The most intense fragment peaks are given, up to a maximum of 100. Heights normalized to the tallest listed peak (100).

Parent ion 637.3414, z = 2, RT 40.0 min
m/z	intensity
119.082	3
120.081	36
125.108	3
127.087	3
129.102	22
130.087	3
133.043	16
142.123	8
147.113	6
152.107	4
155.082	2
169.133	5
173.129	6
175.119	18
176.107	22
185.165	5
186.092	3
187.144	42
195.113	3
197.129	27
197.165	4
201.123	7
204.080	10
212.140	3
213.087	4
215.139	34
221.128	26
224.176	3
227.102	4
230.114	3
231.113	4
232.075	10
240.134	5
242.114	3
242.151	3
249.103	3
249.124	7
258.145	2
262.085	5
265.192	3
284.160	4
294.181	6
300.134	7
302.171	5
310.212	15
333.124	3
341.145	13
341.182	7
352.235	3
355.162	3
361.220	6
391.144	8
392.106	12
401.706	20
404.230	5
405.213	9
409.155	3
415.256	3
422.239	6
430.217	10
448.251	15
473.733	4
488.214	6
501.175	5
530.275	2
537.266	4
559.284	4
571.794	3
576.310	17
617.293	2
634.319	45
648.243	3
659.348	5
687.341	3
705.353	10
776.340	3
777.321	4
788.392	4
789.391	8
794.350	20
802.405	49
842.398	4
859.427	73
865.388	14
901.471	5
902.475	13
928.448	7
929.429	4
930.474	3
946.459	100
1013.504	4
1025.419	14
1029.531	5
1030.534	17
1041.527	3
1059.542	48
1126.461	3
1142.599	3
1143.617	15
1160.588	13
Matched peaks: 175.119 -> y1, 361.220 -> y3, 448.251 -> y4, 576.310 -> y5, 705.353 -> y6, 802.405 -> y7, 401.706 -> y7(2+), 859.427 -> y8, 430.217 -> y8(2+), 946.459 -> y9, 473.733 -> y9(2+), 1059.542 -> y10, 530.275 -> y10(2+), 1160.588 -> y11, 215.139 -> b2, 415.256 -> b4, 559.284 -> y5-17, 687.341 -> y6-18, 842.398 -> y8-17, 928.448 -> y9-18, 929.429 -> y9-17, 1041.527 -> y10-18, 571.794 -> y11-18(2+), 197.129 -> b2-18, 310.212 -> b3-18, 187.144 -> a2, 127.087 -> internal GP-28, 155.082 -> internal GP, 173.129 -> internal LS-28, 201.123 -> internal LS, 227.102 -> internal PE, 240.134 -> internal LSG-18, 242.114 -> internal SGP, 258.145 -> internal LSG, 284.160 -> internal TLS-18, 302.171 -> internal TLS, 355.162 -> internal PEQ
Sequence: LTLSGPEQSSVR, confident
Formula: C53H92N16O20 | Matched intensity: 53% | Protein: Golgi-specific brefeldin A-resistance guanine nucleotide exchange factor 1 (GBF1, Q92538) | Residues: 1084-1095 | Taxon: Homo sapiens | Residues whose order the peaks leave open: S10-V11

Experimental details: The sample originates from Homo sapiens. Sample details: clinical group: histologically normal; time: adult; material: testis; extract: basic reversed-phase peptide fractionation; method: basic reversed-phase fractionation, LTQ Orbitrap Elite; fraction: 06. Fragmentation | HCD.